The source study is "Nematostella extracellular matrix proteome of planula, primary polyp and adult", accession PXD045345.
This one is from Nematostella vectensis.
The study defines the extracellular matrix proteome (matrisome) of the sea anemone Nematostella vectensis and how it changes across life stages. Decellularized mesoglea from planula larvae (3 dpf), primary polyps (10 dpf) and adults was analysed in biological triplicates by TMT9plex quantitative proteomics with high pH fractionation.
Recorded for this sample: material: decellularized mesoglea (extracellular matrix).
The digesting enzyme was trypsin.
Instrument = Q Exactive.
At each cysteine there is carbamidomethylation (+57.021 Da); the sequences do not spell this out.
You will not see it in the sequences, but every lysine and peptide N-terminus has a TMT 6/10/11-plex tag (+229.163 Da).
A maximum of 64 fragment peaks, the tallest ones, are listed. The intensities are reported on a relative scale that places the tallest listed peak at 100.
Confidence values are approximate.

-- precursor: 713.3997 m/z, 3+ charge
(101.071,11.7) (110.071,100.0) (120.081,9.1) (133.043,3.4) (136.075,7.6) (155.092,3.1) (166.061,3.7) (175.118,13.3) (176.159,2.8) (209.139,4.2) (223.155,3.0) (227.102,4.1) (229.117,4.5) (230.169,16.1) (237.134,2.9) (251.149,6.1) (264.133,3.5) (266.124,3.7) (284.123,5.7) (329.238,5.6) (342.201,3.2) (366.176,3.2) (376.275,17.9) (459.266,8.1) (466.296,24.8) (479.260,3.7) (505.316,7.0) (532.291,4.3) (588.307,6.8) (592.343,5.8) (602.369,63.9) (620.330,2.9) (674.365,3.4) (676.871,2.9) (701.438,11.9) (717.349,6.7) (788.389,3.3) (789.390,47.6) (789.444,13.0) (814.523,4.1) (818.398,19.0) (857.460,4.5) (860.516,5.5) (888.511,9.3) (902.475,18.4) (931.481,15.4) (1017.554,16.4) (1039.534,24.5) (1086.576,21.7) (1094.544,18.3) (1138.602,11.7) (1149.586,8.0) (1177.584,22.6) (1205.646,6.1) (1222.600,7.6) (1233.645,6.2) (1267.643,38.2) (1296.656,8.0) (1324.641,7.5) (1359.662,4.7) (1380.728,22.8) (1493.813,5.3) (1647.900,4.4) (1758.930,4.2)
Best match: VHPPEVECFIVPEK
Posterior probability: 90%
Other possibilities: none
Calculated monoisotopic mass: 2137.1647 Da; Mass error: +5.9 ppm; Explained intensity: 48%; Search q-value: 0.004; Protein match: Signal transducer and activator of transcription (NEMVEDRAFT_v1g241935, A7S084); Residues: 389-402; Species: Nematostella vectensis; Specificity: one end was not made by the enzyme; Order taken from the database: P3-E5
Peaks accounted for: 110.071: imm(H) | 120.081: imm(F) | 133.043: imm(C(cam)) | 227.102: internal PE | 229.117: internal EV | 230.169: whole tag | 329.238: b_1 | 376.275: y_1 | 466.296: b_2 | 505.316: y_2 | 602.369: y_3 | 701.438: y_4 | 789.444: b_5 | 814.523: y_5 | 860.516: a_6 | 888.511: b_6 | 1017.554: b_7 | 1149.586: a_8 | 1177.584: b_8 | 1233.645: y_8-NH3 | 1296.656: a_9 | 1324.641: b_9